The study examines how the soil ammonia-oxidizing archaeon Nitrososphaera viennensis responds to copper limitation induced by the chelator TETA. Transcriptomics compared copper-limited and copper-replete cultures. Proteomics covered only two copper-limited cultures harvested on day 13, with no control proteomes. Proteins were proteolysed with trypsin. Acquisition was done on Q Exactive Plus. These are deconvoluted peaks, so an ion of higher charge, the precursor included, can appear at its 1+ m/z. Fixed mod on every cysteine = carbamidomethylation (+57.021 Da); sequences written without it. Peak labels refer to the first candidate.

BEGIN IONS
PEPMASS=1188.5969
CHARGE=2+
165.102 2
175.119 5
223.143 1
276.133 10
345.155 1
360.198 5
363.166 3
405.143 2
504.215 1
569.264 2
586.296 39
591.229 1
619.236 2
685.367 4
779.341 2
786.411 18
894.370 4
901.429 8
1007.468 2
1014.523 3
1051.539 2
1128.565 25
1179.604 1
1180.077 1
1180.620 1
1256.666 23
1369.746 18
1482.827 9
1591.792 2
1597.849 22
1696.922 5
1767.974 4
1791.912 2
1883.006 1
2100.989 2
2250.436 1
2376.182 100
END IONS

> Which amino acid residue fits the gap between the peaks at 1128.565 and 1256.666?
The residue mass of lysine (K) is 128.095, which matches the gap of 128.101.

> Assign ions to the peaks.
175.119  y1
360.198  y3
586.296  y5
685.367  y6
786.411  y7
901.429  y8
1014.523  y9
1128.565  y10
1256.666  y11
1369.746  y12
1482.827  y13
1597.849  y14
1696.922  y15
1767.974  y16
1883.006  y17
276.133  b2
363.166  b3
779.341  b7
894.370  b8
569.264  y5-NH3
345.155  b3-H2O
591.229  b5-H2O
1179.604  parent-H2O²⁺
1180.077  parent-NH3²⁺
2376.182  parent
405.143  internal SMDA

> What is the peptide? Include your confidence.
FQSMDAVDILKNIDTVPENAR - 0.99

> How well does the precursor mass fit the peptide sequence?
Expected m/z 1188.5968; deviation +0.1 ppm.

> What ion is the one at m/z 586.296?
Ion y5 is the peak at m/z 586.296: the last 5 residues (PENAR), charge 1+.

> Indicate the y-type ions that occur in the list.
y1, y3, y5, y6, y7, y8, y9, y10, y11, y12, y13, y14, y15, y16 and y17.

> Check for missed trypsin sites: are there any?
1; cleavage was missed after K11.